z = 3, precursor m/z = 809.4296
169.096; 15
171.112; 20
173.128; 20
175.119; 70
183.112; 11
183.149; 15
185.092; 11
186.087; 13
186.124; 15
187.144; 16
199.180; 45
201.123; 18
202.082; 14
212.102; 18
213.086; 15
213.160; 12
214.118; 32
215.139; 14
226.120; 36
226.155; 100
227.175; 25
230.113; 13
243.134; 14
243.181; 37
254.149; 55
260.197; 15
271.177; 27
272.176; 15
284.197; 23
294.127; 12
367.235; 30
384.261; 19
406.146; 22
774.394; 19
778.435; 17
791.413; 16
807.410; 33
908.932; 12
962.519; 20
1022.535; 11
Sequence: K[Carbamyl]VLLLGLSC[Carbamidomethyl]DDLESHKEWIK (30%)
Observed mass: 2425.267 Da
Annotated peaks: y2 at 260.20, y15^2+ at 908.93, b2 at 271.18, b3 at 384.26, b2-NH3 at 254.15, b3-NH3 at 367.24, a2 at 243.18, internal LLG at 284.20

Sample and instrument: The digest was prepared with trypsin. For these spectra the fragmentation method was HCD.